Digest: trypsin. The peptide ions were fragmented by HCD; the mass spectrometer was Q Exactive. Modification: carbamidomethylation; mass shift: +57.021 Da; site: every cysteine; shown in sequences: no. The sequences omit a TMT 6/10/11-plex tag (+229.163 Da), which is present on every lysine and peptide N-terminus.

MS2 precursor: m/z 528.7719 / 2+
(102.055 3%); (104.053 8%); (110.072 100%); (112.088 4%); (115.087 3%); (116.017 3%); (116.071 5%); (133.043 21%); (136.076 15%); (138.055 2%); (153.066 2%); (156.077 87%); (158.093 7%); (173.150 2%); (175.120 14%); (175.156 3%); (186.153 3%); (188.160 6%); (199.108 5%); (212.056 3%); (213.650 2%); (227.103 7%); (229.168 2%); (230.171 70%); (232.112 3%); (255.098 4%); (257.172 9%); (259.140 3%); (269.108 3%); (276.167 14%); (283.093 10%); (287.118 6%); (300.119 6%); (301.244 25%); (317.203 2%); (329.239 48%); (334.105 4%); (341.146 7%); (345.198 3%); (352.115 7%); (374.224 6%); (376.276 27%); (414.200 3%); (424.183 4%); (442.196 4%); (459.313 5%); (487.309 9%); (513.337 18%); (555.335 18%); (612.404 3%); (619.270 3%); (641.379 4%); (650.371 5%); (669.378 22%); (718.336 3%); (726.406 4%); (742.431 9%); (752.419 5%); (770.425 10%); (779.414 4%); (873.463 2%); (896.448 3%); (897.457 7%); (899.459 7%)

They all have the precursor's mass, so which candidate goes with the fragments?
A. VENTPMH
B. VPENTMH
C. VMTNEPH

B, namely VPENTMH.

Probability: 95%
Identified fragments:
mz,ion
156.077,y1
287.118,y2
329.239,b1
555.335,b3
669.378,b4
770.425,b5
269.108,y2-H2O
752.419,b5-H2O
301.244,a1
641.379,a4
742.431,a5
199.108,internal-PE-CO
227.103,internal-PE
341.146,internal-PEN
442.196,internal-PENT
102.055,imm E
104.053,imm M
110.072,imm H
230.171,whole tag